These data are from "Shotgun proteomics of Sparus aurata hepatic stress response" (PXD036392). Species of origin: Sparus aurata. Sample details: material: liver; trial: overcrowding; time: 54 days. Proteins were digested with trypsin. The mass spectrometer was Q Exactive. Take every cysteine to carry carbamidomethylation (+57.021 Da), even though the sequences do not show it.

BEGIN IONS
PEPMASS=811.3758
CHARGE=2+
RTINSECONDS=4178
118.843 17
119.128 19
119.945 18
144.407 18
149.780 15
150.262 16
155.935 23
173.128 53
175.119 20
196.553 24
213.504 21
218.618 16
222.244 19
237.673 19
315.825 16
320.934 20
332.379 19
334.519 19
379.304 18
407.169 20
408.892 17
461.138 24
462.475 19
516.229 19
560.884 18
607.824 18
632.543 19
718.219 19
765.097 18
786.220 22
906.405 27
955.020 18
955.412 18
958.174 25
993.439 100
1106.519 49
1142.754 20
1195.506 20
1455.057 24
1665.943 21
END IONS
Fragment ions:
y1 +R: 175.119
y8: 906.405
y9 +S: 993.439
y10 +I: 1106.519
b5: 516.229
a2: 173.128
Hits:
1. SLEDAISSDTSGHFR | 90%
PTMs: none | Molecular formula: C67H104N20O27 | Calculated mass: 1620.7380 Da | Precursor error: -0.6 ppm | Protein match: Annexin (LOC115571266, A0A671XDR7) | Species: Sparus aurata | Precursor neutral mass: 1620.737 Da | Residues whose order the peaks leave open: S1-A5, S8-F14